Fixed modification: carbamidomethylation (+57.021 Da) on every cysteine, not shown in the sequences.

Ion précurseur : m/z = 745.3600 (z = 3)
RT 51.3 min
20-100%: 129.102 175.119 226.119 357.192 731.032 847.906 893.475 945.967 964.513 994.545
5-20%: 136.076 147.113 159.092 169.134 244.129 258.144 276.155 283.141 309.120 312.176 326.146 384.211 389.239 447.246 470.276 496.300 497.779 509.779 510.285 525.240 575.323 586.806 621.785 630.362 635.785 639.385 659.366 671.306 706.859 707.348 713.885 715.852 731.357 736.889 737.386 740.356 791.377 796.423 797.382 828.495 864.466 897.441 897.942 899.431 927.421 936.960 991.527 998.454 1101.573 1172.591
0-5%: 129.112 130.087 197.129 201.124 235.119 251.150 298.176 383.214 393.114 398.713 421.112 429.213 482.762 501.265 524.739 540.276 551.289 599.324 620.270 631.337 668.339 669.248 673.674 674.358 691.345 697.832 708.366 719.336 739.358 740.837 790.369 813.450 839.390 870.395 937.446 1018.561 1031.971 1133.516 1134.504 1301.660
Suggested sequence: [+43.0058]-GDKPVTYEEAHAPHYIAHR (very high, 99%)
PTMs: carbamylation on the N-terminus; Explained intensity: 48%; Backbone bonds with an ion: 17 of 18; Measured neutral mass: 2233.058 Da; Residues whose order the peaks leave open: G1-D2
Ion assignments: 136.076 = imm(Y); 169.134 = PV-CO internal; 175.119 = y1; 197.129 = PV internal; 201.124 = VT internal; 235.119 = PH internal; 244.129 = DK internal; 298.176 = PVT internal; 312.176 = y2; 326.146 = b3-H2O; 383.214 = y3; 398.713 = y6^2+; 447.246 = y7^2+; 482.762 = y8^2+; 496.300 = y4; 540.276 = b5; 551.289 = y9^2+; 586.806 = y10^2+; 635.785 = b11^2+; 659.366 = y5; 671.306 = b12^2+; 673.674 = y17^3+; 707.348 = y12-NH3^2+; 715.852 = y12^2+; 739.358 = precursor-H2O^3+; 796.423 = y6; 797.382 = y13^2+; 839.390 = y14-NH3^2+; 847.906 = y14^2+; 893.475 = y7; 897.441 = y15^2+; 897.942 = y15^2+ iso1; 936.960 = y16-H2O^2+; 937.446 = y16-NH3^2+; 945.967 = y16^2+; 964.513 = y8; 1101.573 = y9; 1133.516 = b10; 1172.591 = y10; 1301.660 = y11

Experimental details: The sample analysed here came from Homo sapiens. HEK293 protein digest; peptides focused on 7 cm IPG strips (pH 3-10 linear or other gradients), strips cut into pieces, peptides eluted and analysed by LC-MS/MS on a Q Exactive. The sample: run type: fraction series; strain: HEK293; material: cells; dose: 250 µg peptide; fraction: 05. Proteolysis was carried out with trypsin. Fragmentation: HCD.